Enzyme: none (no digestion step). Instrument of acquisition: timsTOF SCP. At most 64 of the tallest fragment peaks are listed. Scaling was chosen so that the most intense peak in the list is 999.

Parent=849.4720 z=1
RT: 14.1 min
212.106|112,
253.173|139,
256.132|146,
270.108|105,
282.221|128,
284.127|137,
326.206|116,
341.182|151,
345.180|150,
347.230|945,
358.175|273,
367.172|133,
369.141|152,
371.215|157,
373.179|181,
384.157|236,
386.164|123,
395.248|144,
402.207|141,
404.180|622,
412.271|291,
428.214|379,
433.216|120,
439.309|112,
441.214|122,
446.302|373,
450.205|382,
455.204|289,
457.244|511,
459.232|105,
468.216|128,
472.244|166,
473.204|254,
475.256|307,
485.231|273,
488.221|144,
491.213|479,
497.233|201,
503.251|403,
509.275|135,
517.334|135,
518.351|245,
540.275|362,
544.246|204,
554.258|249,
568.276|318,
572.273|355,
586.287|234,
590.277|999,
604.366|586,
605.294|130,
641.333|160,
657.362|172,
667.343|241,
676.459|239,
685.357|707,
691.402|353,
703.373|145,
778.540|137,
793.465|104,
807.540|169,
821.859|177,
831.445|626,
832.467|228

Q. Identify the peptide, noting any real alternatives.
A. GTSSAVSLK - almost certain, 99%

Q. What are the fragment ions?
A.
345.180 int SSAV
347.230 y3
386.164 b5-H2O
404.180 b5
446.302 y4
475.256 a6
485.231 b6-H2O
503.251 b6
517.334 y5
572.273 b7-H2O
590.277 b7
604.366 y6
685.357 b8-H2O
691.402 y7
703.373 b8
831.445 parent-H2O
832.467 parent-NH3

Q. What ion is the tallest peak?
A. Assignment for m/z 590.277: b7, i.e. the first 7 residues (GTSSAVS), charge 1+.

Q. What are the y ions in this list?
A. y3, y4, y5, y6 and y7.

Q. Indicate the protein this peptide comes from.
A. SUN domain-containing protein 1 (SUN1, O94901), residues 76 to 84.